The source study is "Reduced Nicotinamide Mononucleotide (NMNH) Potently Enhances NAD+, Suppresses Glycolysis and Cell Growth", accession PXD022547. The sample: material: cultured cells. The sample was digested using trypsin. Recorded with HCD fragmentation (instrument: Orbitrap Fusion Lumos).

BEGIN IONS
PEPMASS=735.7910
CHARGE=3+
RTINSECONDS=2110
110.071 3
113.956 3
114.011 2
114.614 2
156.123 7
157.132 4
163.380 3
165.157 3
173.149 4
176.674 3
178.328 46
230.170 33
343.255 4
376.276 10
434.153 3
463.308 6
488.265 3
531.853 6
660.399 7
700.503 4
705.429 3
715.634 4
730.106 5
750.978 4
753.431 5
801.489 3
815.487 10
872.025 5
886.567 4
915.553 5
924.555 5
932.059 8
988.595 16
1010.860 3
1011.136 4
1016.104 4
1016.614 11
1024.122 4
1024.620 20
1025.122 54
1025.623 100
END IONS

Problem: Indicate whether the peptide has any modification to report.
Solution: Yes, modified as follows: a TMT 6/10/11-plex tag on the N-terminus, a TMT 6/10/11-plex tag on K2, a TMT 6/10/11-plex tag on K7 and a TMT 6/10/11-plex tag on K11.

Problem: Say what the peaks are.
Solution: 230.170 is tag ion; 343.255 is b1; 376.276 is y1; 463.308 is y2; 531.853 is y5²⁺; 660.399 is y7²⁺; 700.503 is b2; 705.429 is y4; 730.106 is precursor-NH3³⁺; 750.978 is b7²⁺; 753.431 is y9²⁺; 815.487 is b8²⁺; 872.025 is b9²⁺; 886.567 is b4; 915.553 is b10²⁺; 932.059 is y10²⁺

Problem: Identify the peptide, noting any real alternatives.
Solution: (+229.16)-IK(+229.16)GEQEK(+229.16)ELSK(+229.16) [0.99]

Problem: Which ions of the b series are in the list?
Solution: b1, b2, b4, b7, b8, b9 and b10.

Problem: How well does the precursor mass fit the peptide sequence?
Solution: We calculate m/z 735.7923, so the error is -1.8 ppm.

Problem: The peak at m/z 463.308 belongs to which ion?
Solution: m/z 463.308 is due to y2, that is, the last 2 residues (SK), charge 1+.

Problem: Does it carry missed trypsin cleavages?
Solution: 2 missed, following K2 and K7.